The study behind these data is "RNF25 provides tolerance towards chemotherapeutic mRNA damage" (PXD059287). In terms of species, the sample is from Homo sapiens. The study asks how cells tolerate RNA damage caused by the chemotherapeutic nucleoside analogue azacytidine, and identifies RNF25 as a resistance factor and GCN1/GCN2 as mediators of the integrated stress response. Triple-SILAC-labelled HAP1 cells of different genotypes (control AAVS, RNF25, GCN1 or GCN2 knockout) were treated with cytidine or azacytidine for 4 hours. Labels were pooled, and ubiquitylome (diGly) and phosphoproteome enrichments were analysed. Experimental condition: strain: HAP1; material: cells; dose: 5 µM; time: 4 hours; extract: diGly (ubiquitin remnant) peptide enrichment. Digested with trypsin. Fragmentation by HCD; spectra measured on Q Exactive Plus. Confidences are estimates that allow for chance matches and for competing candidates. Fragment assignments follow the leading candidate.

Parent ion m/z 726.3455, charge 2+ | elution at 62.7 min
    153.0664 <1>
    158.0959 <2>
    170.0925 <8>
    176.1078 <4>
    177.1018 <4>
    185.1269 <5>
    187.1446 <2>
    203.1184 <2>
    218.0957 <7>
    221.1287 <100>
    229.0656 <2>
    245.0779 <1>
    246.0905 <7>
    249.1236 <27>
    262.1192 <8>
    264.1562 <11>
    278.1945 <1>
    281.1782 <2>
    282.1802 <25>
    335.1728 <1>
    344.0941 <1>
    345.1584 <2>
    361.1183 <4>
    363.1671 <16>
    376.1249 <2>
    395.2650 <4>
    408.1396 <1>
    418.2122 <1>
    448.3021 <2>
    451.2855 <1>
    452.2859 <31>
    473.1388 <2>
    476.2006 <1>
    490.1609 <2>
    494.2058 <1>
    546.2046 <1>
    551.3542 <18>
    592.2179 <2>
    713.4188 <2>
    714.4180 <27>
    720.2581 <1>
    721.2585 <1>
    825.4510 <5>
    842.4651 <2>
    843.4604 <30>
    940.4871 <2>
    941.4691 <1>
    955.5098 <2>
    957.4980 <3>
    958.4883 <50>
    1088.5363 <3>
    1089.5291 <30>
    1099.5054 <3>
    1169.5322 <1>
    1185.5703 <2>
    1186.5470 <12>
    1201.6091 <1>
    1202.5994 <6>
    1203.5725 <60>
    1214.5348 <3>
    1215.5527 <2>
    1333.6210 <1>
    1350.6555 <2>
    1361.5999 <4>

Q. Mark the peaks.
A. 185.1269 y1 +R(+10.01) | 282.1802 y2 +P | 395.2650 y3 +L | 452.2859 y4 +G | 551.3542 y5 +V | 714.4180 y6 +Y | 843.4604 y7 +E | 958.4883 y8 +D | 1089.5291 y9 +M | 1203.5725 y10 +N | 249.1236 b2 +TF | 363.1671 b3 +N | 494.2058 b4 +M | 825.4510 y7-H2O | 941.4691 y8-NH3 | 1185.5703 y10-H2O | 1186.5470 y10-NH3 | 1333.6210 y11-NH3 | 345.1584 b3-H2O | 476.2006 b4-H2O | 221.1287 a2 | 335.1728 a3 | 218.0957 internal NM-CO | 245.0779 internal DE | 246.0905 internal NM | 262.1192 internal FN | 361.1183 internal NMD | 408.1396 internal DEY | 490.1609 internal NMDE

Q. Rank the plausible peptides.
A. TFNMDEYVGLPR(+10.01)
Estimated confidence: 0.99

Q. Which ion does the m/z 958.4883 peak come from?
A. m/z 958.4883 is identified as y8, representing the last 8 residues (DEYVGLPR), charge 1+.

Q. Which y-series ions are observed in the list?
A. y1, y2, y3, y4, y5, y6, y7, y8, y9 and y10.

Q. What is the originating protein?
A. Glucosamine-6-phosphate deaminase 1 (GNPDA1, P46926), residues 68 to 79 (other genes whose proteins hold it: 1).

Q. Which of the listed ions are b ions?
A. b2, b3 and b4.